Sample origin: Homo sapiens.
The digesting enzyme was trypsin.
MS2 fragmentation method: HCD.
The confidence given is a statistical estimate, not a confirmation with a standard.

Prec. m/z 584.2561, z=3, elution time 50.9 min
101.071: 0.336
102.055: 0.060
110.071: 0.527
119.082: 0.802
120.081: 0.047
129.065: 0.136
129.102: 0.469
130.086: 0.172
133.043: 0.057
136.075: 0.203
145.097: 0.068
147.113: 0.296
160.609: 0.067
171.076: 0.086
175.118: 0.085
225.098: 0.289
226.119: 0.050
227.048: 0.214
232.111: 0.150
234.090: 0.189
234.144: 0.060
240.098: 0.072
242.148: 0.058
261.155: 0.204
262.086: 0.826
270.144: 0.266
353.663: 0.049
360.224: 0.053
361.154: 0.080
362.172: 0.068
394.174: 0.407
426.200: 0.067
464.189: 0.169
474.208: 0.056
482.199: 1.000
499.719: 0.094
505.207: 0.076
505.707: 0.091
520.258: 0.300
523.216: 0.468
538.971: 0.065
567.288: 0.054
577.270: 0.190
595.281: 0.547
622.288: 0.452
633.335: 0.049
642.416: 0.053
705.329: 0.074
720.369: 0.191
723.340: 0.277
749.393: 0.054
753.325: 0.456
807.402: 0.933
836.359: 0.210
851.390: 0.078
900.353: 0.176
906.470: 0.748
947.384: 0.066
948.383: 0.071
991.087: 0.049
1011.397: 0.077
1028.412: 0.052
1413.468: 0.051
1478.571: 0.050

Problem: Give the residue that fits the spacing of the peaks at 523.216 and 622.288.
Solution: The separation is 99.072, consistent with valine (V) at residue mass 99.068.

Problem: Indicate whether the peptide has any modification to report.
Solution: Yes. Modification list: oxidation on M9 and carbamidomethylation on C13.

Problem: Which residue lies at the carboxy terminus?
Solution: That is lysine (K).

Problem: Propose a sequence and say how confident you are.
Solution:
* HSAGELQQM[Oxidation]MVEC[Carbamidomethyl]SK (prob. 99%)

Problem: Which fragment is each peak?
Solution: 101.071 immonium Q; 102.055 immonium E; 110.071 immonium H; 129.065 internal-AG; 129.102 y1-H2O; 130.086 y1-NH3; 133.043 immonium C(cam); 147.113 y1; 225.098 b2; 234.144 y2; 242.148 internal-LQ; 353.663 b7-NH3^2; 362.172 b7^2; 394.174 y3; 426.200 b8^2; 464.189 b5-H2O; 482.199 b5; 499.719 b9^2; 505.207 y4-H2O; 505.707 y8-H2O^2; 523.216 y4; 567.288 a6; 577.270 b6-H2O; 595.281 b6; 622.288 y5; 705.329 b7-H2O; 723.340 b7; 753.325 y6; 836.359 y7-CH4SO; 851.390 b8; 900.353 y7; 1011.397 y8-NH3; 1028.412 y8
Likely co-fragmented peptide: TC[Carbamidomethyl]VSSLC[Carbamidomethyl]VNK/2 at m/z 584.28, with 261.155 y2; 262.086 b2; 360.224 y3; 361.154 b3; 633.335 y5; 720.369 y6; 807.402 y7; 906.470 y8